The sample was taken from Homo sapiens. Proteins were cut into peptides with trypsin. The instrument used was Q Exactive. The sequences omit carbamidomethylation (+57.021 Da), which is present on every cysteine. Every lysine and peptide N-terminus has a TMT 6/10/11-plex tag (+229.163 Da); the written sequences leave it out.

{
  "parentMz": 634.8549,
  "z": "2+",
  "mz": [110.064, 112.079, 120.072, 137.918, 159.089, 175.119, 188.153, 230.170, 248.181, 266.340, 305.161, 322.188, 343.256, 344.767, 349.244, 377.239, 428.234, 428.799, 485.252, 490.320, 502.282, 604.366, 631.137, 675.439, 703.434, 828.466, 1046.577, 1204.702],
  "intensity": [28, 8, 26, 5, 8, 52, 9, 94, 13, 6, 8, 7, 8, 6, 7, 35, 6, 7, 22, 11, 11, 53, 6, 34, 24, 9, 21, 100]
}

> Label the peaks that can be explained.
230.170 cleaved tag, 604.366 b3, 175.119 y1, 377.239 b1, 675.439 a4, 703.434 b4, 490.320 b2, 305.161 y2-17, 349.244 a1, 322.188 y2

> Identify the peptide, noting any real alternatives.
FLNVPM[Oxidation]FR (99%)